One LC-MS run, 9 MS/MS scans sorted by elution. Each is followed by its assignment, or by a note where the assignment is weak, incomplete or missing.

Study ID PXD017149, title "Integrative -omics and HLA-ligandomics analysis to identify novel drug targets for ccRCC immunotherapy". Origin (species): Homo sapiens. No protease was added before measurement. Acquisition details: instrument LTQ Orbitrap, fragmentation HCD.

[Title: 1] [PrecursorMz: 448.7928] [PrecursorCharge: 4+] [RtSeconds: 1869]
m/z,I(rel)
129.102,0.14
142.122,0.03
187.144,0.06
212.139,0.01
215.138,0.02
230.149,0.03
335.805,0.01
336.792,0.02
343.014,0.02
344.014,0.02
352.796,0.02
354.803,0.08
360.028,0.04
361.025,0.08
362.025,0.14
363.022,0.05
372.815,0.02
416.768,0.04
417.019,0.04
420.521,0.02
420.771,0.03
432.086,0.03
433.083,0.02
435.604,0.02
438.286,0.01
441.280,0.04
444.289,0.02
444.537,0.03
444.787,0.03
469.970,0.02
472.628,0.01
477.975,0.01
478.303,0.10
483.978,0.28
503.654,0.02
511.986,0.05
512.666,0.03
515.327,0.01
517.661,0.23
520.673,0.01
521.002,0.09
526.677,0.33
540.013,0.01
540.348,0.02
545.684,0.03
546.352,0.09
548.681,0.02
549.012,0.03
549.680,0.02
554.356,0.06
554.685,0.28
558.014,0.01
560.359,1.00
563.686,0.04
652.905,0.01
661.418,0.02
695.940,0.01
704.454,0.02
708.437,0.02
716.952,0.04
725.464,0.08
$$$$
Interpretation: ITKPAIRRLARRGGVK (tentative, 60%); alternatively something unlisted (tentative, 40%)
Fragment annotation: 725.464: y13²⁺, 483.978: y13³⁺, 526.677: y14³⁺, 560.359: y15³⁺, 420.521: y15⁴⁺, 215.138: b2, 129.102: y1-H2O, 716.952: y13-NH3²⁺, 187.144: a2, 444.289: parent-H2O⁴⁺, 444.537: parent-NH3⁴⁺, 212.139: int. TK-H2O, 230.149: int. TK, 420.771: y15⁴⁺ M+1, 444.787: parent-NH3⁴⁺ M+1

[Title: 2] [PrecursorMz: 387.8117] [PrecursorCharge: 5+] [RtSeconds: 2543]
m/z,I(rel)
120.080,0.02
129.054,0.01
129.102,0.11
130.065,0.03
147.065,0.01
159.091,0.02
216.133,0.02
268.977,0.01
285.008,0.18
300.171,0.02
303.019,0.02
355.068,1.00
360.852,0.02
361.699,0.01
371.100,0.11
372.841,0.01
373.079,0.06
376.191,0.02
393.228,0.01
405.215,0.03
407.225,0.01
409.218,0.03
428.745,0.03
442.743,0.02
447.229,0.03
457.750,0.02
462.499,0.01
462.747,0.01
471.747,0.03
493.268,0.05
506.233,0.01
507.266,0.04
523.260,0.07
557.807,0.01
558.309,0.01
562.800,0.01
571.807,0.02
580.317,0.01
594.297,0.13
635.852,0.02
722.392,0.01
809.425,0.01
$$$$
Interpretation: ATNRRVWELSKANSRF (firm, 99%)
Stretches of unproven order: A1-R5, V6-W7, S14-F16
Fragment annotation: 409.218: y3, 523.260: y4, 594.297: y5, 722.392: y6, 361.699: y6²⁺, 809.425: y7, 405.215: y7²⁺, 300.171: b5²⁺, 442.743: b7²⁺, 507.266: b8²⁺, 506.233: y4-NH3, 120.080: imm F, 159.091: imm W

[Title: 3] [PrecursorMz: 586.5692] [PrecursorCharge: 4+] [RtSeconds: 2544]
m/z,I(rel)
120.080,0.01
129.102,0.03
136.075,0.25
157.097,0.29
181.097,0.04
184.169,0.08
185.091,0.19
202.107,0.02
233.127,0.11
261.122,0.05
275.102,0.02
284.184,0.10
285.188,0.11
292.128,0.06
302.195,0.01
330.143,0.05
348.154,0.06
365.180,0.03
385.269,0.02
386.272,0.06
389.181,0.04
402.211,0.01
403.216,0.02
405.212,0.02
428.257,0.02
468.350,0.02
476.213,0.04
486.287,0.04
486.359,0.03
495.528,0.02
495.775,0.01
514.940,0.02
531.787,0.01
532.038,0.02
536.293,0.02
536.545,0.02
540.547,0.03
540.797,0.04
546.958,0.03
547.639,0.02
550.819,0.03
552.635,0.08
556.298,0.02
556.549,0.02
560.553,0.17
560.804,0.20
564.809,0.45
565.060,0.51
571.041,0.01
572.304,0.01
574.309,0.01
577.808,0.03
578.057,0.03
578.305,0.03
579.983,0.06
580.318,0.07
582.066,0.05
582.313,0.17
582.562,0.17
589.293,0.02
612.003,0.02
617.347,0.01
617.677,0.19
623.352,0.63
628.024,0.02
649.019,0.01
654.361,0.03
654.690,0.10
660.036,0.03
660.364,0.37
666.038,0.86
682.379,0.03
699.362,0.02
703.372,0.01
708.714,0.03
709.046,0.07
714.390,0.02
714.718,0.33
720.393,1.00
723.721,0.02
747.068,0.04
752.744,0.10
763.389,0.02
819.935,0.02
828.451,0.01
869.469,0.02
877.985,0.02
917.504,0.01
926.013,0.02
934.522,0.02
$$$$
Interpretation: SPYQLVLQHSRLRGRQHGPN (good, 90%)
Stretches of unproven order: Q8-N20
Fragment annotation: 514.940: y13³⁺, 828.451: y14²⁺, 552.635: y14³⁺, 877.985: y15²⁺, 934.522: y16²⁺, 623.352: y16³⁺, 666.038: y17³⁺, 720.393: y18³⁺, 540.547: y18⁴⁺, 752.744: y19³⁺, 564.809: y19⁴⁺, 185.091: b2, 348.154: b3, 476.213: b4, 589.293: b5, 699.362: y12-NH3²⁺, 763.389: y13-NH3²⁺, 819.935: y14-NH3²⁺, 869.469: y15-NH3²⁺, 926.013: y16-NH3²⁺, 330.143: b3-H2O, 157.097: a2, 582.066: parent-H2O⁴⁺, 582.313: parent-NH3⁴⁺, 233.127: int. PY-CO, 261.122: int. PY, 292.128: int. YQ, 389.181: int. PYQ, 405.212: int. YQL, 136.075: imm Y, 540.797: y18⁴⁺ M+1, 565.060: y19⁴⁺ M+1, 582.562: parent-NH3⁴⁺ M+1

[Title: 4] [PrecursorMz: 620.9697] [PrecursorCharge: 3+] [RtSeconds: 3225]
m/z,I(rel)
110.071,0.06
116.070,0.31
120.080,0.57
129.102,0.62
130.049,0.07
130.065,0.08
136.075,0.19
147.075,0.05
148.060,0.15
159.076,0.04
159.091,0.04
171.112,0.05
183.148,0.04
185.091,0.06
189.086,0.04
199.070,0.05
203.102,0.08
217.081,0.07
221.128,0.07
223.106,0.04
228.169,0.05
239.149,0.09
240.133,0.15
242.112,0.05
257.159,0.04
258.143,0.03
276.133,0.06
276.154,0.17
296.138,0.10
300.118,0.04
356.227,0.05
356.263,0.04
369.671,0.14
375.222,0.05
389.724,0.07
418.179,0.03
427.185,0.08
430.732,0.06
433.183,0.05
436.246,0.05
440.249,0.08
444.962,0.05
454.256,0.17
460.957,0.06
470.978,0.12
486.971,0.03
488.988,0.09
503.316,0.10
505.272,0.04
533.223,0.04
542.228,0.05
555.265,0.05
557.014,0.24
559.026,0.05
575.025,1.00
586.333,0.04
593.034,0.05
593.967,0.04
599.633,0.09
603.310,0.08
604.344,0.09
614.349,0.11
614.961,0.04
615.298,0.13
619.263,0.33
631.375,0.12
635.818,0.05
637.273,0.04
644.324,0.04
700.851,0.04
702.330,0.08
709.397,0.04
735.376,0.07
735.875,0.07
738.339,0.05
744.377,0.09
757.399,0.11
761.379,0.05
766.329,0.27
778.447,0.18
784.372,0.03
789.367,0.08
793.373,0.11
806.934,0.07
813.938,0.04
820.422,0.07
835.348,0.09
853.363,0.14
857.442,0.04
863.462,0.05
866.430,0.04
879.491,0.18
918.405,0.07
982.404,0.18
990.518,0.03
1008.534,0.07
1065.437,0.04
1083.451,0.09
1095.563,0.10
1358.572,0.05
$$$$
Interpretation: M[Oxidation]REWFSETFQKVKE (firm, 99%)
Stretches of unproven order: M1-E3
Fragment annotation: 148.060: y1, 276.154: y2, 375.222: y3, 503.316: y4, 631.375: y5, 778.447: y6, 389.724: y6²⁺, 879.491: y7, 440.249: y7²⁺, 1008.534: y8, 1095.563: y9, 433.183: b3, 619.263: b4, 766.329: b5, 853.363: b6, 427.185: b6²⁺, 982.404: b7, 1083.451: b8, 542.228: b8²⁺, 1358.572: b10, 793.373: b12²⁺, 130.049: y1-H2O, 258.143: y2-H2O, 614.349: y5-NH3, 990.518: y8-H2O, 555.265: b4-CH4SO, 702.330: b5-CH4SO, 789.367: b6-CH4SO, 835.348: b6-H2O, 418.179: b6-H2O²⁺, 918.405: b7-CH4SO, 1065.437: b8-H2O, 533.223: b8-H2O²⁺, 784.372: b12-H2O²⁺, 738.339: a5, 599.633: parent-CH4SO³⁺, 614.961: parent-H2O³⁺, 615.298: parent-NH3³⁺, 356.227: int. QKV, 356.263: int. KVK, 505.272: int. TFQK, 120.080: imm F, 159.091: imm W

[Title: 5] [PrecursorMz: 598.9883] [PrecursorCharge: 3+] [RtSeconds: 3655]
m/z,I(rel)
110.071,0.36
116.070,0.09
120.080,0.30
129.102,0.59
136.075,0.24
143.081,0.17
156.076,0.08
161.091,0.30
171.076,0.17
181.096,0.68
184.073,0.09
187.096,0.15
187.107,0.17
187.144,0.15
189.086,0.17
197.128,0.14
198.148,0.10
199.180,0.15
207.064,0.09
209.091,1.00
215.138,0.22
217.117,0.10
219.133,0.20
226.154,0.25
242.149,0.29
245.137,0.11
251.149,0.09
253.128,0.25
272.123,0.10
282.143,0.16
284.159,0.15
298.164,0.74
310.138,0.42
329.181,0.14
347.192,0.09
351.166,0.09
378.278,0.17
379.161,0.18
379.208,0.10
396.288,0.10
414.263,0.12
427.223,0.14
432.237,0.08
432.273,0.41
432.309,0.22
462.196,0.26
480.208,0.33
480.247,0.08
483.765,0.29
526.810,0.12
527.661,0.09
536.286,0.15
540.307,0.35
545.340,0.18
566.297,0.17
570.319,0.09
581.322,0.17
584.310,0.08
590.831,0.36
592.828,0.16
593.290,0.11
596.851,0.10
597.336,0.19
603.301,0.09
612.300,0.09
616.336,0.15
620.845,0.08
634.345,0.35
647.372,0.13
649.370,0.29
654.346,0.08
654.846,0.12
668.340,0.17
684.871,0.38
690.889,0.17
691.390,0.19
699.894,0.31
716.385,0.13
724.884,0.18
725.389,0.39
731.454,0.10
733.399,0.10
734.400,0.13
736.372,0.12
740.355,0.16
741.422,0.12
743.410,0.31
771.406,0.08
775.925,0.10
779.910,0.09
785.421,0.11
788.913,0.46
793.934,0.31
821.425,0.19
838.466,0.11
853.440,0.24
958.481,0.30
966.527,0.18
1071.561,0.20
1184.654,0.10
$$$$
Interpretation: [Gln->pyro-Glu]-QPTSTIILHSHHLQIS (firm, 99%)
Stretches of unproven order: Q1-P2, S10-H11, I15-S16
Fragment annotation: 219.133: y2, 347.192: y3, 597.336: y5, 821.425: y7, 958.481: y8, 1071.561: y9, 536.286: y9²⁺, 1184.654: y10, 592.828: y10²⁺, 649.370: y11²⁺, 699.894: y12²⁺, 743.410: y13²⁺, 793.934: y14²⁺, 209.091: b2, 310.138: b3, 668.340: b12²⁺, 724.884: b13²⁺, 788.913: b14²⁺, 329.181: y3-H2O, 716.385: y6-H2O, 584.310: y10-NH3²⁺, 690.889: y12-H2O²⁺, 785.421: y14-NH3²⁺, 379.161: b4-H2O, 480.208: b5-H2O, 593.290: b6-H2O, 779.910: b14-H2O²⁺, 181.096: a2, 282.143: a3, 379.208: int. HLQ, 110.071: imm H, 691.390: y12-H2O²⁺ M+1

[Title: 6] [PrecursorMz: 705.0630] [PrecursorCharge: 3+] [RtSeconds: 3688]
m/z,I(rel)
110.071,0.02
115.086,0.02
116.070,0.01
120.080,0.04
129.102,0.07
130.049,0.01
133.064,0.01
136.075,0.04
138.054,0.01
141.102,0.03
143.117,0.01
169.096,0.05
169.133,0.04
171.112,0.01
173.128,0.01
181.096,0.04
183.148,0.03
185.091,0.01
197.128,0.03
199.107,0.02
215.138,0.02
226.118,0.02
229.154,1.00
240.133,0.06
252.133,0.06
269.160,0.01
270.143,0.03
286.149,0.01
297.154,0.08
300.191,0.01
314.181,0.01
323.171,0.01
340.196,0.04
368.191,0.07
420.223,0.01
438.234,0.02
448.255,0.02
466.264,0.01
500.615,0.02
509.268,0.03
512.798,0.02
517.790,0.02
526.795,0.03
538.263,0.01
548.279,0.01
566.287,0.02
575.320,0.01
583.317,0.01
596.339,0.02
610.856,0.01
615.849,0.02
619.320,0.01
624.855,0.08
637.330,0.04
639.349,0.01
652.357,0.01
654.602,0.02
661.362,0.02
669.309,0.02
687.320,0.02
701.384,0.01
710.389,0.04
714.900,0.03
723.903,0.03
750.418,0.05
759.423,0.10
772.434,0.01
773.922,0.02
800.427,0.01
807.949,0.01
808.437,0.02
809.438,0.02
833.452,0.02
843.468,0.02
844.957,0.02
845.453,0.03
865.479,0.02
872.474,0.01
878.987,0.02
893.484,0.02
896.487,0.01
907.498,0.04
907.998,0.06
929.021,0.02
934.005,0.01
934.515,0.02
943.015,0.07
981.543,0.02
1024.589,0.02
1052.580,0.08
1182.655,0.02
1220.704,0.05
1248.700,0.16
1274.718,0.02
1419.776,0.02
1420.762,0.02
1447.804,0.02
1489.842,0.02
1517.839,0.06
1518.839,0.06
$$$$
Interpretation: ERKPAAGLSAAPVPTAPAAGAPL (firm, 99%)
Stretches of unproven order: E1-R2, K3-G7, L8-A10, P14-T15, P22-L23
Fragment annotation: 229.154: y2, 300.191: y3, 596.339: y7, 865.479: y10, 286.149: b2, 710.389: b7, 981.543: b10, 1052.580: b11, 526.795: b11²⁺, 575.320: b12²⁺, 1248.700: b13, 624.855: b13²⁺, 723.903: b15²⁺, 1517.839: b16, 759.423: b16²⁺, 807.949: b17²⁺, 843.468: b18²⁺, 878.987: b19²⁺, 907.498: b20²⁺, 943.015: b21²⁺, 750.418: y9-H2O, 893.484: b9-NH3, 517.790: b11-H2O²⁺, 615.849: b13-H2O²⁺, 714.900: b15-H2O²⁺, 934.005: b21-H2O²⁺, 1024.589: a11, 1220.704: a13, 1489.842: a16, 141.102: int. PA-CO, 143.117: int. GL-CO, 169.096: int. PA, 169.133: int. PV-CO, 171.112: int. GL, 181.096: int. PT-H2O, 197.128: int. PV, 199.107: int. PT, 226.118: int. GAP, 240.133: int. PAA, 252.133: int. PTA-H2O, 270.143: int. PTA, 297.154: int. PAAG, 368.191: int. PAAGA, 438.234: int. PTAPA, 466.264: int. PVPTA, 509.268: int. PTAPAA, 907.998: b20²⁺ M+1, 934.515: b21-H2O²⁺ M+1, 1518.839: b16 M+1

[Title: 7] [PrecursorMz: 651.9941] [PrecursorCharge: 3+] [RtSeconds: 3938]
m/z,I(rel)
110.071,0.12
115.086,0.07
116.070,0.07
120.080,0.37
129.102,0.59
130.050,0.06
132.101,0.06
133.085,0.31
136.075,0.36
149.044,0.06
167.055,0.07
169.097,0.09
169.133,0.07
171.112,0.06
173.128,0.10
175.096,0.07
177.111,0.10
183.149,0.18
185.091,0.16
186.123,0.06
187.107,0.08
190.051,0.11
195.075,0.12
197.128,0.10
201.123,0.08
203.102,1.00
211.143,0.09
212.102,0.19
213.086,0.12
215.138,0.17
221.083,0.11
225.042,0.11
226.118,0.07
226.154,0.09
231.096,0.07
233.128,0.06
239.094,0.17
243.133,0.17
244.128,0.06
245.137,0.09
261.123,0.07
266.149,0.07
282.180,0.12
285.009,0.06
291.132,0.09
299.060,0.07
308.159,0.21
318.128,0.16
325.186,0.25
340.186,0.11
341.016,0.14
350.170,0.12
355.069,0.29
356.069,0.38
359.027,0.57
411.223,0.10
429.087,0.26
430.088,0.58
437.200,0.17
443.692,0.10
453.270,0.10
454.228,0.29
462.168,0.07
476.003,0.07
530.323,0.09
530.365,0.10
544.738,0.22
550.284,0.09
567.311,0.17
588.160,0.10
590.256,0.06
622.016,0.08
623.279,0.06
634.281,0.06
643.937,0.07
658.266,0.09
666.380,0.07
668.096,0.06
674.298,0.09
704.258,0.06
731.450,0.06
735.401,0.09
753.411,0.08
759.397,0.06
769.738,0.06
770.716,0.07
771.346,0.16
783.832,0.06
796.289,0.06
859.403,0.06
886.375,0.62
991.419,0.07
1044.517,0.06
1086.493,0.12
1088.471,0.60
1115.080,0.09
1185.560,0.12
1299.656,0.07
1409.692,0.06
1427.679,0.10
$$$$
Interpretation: NPLEIVSIPDNHGHIDPS (firm, 99%)
Stretches of unproven order: N1-P2, D10-I15, P17-S18
Fragment annotation: 203.102: y2, 318.128: y3, 991.419: y9, 1088.471: y10, 544.738: y10²⁺, 212.102: b2, 325.186: b3, 454.228: b4, 567.311: b5, 666.380: b6, 753.411: b7, 185.091: y2-H2O, 195.075: b2-NH3, 308.159: b3-NH3, 437.200: b4-NH3, 550.284: b5-NH3, 735.401: b7-H2O, 340.186: int. PLE, 453.270: int. PLEI, 658.266: int. PDNHGH, 110.071: imm H

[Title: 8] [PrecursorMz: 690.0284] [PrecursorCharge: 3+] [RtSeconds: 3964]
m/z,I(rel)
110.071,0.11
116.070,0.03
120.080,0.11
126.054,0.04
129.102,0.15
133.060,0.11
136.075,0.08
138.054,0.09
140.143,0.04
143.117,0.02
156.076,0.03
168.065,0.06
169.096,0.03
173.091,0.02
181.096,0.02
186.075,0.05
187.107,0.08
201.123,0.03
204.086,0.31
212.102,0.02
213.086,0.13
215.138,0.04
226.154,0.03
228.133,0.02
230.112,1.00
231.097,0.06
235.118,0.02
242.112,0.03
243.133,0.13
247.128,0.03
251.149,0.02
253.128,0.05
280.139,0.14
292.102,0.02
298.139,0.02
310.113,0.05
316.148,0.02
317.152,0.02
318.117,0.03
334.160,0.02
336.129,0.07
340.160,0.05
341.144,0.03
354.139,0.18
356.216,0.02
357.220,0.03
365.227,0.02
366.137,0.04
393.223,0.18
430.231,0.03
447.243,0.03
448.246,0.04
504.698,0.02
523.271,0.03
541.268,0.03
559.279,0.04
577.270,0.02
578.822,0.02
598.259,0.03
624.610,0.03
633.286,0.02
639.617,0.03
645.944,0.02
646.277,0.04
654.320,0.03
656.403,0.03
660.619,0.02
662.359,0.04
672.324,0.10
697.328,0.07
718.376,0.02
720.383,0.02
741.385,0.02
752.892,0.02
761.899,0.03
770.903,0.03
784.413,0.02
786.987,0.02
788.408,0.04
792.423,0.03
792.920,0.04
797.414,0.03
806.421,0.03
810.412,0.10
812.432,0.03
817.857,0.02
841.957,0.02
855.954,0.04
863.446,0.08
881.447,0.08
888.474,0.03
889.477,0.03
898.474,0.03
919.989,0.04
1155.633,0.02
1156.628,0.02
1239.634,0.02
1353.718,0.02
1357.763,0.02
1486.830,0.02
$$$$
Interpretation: DTHPFVIAKTELSTAVQPN (firm, 99%)
Stretches of unproven order: D1-H3, P4-F5, K9-E11, L12-S13
Fragment annotation: 133.060: y1, 230.112: y2, 354.139: b3, 598.259: b5, 697.328: b6, 810.412: b7, 881.447: b8, 1239.634: b11, 720.383: b13²⁺, 770.903: b14²⁺, 806.421: b15²⁺, 855.954: b16²⁺, 919.989: b17²⁺, 212.102: y2-H2O, 213.086: y2-NH3, 341.144: y3-NH3, 1353.718: y13-H2O, 336.129: b3-H2O, 340.160: b6-H2O²⁺, 863.446: b8-H2O, 761.899: b14-H2O²⁺, 797.414: b15-H2O²⁺, 173.091: int. TA, 201.123: int. LS, 215.138: int. EL-CO, 228.133: int. VQ, 231.097: int. TE, 235.118: int. HP, 243.133: int. EL, 430.231: int. AKTE, 110.071: imm H, 120.080: imm F

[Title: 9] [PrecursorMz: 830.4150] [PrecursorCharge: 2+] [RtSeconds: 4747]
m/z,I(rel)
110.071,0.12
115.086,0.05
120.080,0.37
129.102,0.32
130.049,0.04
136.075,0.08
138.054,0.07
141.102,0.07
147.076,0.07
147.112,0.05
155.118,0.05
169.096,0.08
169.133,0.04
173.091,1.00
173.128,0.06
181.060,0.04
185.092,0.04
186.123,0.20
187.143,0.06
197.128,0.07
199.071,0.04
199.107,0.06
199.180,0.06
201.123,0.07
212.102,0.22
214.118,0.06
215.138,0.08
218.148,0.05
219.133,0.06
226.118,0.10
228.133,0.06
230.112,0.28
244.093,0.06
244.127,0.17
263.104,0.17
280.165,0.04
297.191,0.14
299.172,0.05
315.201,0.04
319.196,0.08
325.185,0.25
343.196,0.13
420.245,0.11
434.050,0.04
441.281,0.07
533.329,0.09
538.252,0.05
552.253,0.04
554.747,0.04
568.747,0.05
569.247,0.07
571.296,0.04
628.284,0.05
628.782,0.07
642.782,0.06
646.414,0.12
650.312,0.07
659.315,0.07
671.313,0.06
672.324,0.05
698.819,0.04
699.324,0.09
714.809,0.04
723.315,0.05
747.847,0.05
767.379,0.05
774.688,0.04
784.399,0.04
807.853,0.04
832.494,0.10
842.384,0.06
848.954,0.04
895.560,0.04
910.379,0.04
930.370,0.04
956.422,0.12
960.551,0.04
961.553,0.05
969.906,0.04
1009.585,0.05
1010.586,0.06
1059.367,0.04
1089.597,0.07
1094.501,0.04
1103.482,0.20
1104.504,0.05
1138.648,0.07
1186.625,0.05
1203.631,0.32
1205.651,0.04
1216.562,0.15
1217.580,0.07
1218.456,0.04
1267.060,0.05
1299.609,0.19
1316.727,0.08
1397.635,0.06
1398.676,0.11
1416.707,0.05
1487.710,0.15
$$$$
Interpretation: ADNGFLSHNFLTVAPG (good, 90%)
Stretches of unproven order: A1-H8, P15-G16
Fragment annotation: 173.091: y2, 244.127: y3, 343.196: y4, 842.384: b8, 956.422: b9, 1103.482: b10, 552.253: b10²⁺, 1216.562: b11, 659.315: b12²⁺, 1416.707: b13, 1487.710: b14, 226.118: y3-H2O, 325.185: y4-H2O, 1299.609: b12-H2O, 650.312: b12-H2O²⁺, 1398.676: b13-H2O, 110.071: imm H, 120.080: imm F
Likely also present: GATLINEQWLLTTAK, charge 2, m/z 829.96; its peaks: 147.112: y1, 218.148: y2, 230.112: b3, 319.196: y3, 420.245: y4, 533.329: y5, 646.414: y6, 832.494: y7, 960.551: y8, 1089.597: y9, 1203.631: y10